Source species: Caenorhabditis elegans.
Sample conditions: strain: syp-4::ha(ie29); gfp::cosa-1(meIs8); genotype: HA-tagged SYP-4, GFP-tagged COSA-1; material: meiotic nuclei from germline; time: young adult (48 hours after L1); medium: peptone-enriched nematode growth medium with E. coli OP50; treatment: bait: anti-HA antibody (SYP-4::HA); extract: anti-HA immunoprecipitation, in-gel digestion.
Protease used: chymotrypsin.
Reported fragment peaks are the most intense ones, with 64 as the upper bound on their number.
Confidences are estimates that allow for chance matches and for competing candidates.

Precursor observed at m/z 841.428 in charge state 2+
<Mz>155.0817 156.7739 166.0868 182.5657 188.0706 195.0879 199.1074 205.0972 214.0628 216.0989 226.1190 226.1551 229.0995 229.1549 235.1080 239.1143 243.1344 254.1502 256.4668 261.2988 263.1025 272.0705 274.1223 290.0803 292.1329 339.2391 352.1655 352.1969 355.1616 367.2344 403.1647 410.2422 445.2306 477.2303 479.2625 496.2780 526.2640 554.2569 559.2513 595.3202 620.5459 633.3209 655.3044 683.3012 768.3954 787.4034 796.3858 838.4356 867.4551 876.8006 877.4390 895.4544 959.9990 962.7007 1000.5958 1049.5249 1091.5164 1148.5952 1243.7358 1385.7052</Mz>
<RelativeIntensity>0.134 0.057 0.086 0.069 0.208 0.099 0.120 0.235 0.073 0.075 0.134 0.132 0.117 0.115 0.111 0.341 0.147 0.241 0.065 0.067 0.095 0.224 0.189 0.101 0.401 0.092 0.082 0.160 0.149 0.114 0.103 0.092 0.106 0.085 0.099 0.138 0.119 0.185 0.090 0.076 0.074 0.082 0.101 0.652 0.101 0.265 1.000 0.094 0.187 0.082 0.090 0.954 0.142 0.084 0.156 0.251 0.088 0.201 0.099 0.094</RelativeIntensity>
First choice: SSLEHELVPGVIEC[+57.0215]L - 99%
PTMs: carbamidomethylation on C14
Formula: C73H120N18O25S
Monoisotopic mass: 1680.8393 Da
Share of listed intensity explained: 58%
Backbone bonds with an ion: 7 of 14
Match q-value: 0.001
From protein: Probable isocitrate dehydrogenase [NAD] subunit beta, mitochondrial (idhb-1, Q93353)
Location: 169-183
Species: Caenorhabditis elegans
Explained peaks: 155.0817 -> internal PG | 243.1344 -> internal LE | 254.1502 -> internal VPG | 272.0705 -> internal EC[+57.0215]-H2O | 274.1223 -> y2-H2O | 290.0803 -> internal EC[+57.0215] | 292.1329 -> y2 | 367.2344 -> internal LVPG | 403.1647 -> y3-H2O | 479.2625 -> internal HELV | 496.2780 -> internal PGVIE | 526.2640 -> a5 | 554.2569 -> b5 | 655.3044 -> a6 | 683.3012 -> b6 | 787.4034 -> y7 | 796.3858 -> b7 | 867.4551 -> a8 | 877.4390 -> b8-H2O | 895.4544 -> b8 | 1049.5249 -> b10 | 1148.5952 -> b11